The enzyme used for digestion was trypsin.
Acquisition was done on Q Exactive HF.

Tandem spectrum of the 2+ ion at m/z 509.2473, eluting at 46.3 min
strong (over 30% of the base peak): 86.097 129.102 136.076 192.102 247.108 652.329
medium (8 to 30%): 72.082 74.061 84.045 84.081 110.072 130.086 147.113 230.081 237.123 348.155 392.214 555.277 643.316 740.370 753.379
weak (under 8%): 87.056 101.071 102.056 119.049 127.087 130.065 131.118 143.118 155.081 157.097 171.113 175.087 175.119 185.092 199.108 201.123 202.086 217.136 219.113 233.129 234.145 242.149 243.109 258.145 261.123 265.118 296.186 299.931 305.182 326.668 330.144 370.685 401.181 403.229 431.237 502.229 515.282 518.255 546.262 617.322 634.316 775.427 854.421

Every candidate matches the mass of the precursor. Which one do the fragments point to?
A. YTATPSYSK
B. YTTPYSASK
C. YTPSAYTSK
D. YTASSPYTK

B

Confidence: almost certain
Interpreted peaks:
immonium Y: 136.08
y1-H2O: 129.10
y6: 652.33
b2-H2O: 247.11
a2: 237.12
immonium K-NH3: 84.08
y1: 147.11
y4: 392.21
y1-NH3: 130.09
y7: 753.38
b3-H2O: 348.16
immonium T: 74.06
y5: 555.28
y2: 234.15
b2: 265.12
PY-CO internal: 233.13
PY internal: 261.12
y3: 305.18
y6²⁺: 326.67
TP-CO internal: 171.11
y8: 854.42
y6-H2O: 634.32
TP internal: 199.11